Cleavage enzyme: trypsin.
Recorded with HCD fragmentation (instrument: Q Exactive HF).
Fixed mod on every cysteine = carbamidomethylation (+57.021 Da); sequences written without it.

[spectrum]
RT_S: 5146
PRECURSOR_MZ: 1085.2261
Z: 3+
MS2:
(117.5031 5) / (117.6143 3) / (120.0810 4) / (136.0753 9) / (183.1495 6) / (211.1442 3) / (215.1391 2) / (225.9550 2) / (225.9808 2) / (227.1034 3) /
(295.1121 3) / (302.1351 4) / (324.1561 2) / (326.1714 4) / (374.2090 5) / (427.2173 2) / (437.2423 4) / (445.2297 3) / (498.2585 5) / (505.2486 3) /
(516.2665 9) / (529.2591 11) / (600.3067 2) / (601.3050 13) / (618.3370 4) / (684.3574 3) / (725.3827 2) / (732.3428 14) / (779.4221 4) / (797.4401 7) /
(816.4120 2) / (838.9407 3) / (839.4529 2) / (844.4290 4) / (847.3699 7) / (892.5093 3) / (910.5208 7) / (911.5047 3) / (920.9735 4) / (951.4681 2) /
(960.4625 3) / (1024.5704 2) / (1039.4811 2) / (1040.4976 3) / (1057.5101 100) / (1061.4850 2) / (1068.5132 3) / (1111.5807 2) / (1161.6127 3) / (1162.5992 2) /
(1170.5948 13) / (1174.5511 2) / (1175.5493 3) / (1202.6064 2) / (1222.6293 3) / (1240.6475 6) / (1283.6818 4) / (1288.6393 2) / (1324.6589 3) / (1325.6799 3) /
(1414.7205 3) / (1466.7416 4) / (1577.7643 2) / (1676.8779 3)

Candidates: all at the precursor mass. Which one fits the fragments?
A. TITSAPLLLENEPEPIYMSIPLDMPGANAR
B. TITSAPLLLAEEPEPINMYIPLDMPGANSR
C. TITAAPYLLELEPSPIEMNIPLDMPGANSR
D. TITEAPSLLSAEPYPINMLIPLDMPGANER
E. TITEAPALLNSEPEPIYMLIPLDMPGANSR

Option E, TITEAPALLNSEPEPIYMLIPLDMPGANSR.

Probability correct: 99%
Marked peaks: {"136.0753": "Y immonium", "183.1495": "int(PI-CO)", "211.1442": "int(PI)", "215.1391": "b2", "227.1034": "int(EP)", "295.1121": "int(YM)", "302.1351": "int(TEA)", "324.1561": "int(PEP)", "326.1714": "int(PLD)", "374.2090": "int(PIY)", "427.2173": "b4-H2O", "437.2423": "int(PEPI)", "445.2297": "b4", "498.2585": "b5-H2O", "505.2486": "int(PIYM)", "516.2665": "b5", "529.2591": "y10++", "600.3067": "int(PEPIY)", "601.3050": "y6", "618.3370": "int(PIYML)", "684.3574": "b7", "732.3428": "y7", "797.4401": "b8", "847.3699": "y8", "892.5093": "b9-H2O", "910.5208": "b9", "960.4625": "y9", "1024.5704": "b10", "1057.5101": "y10", "1170.5948": "y11", "1222.6293": "b12-H2O", "1240.6475": "b12", "1283.6818": "y12", "1414.7205": "y13", "1466.7416": "b14", "1676.8779": "b16"}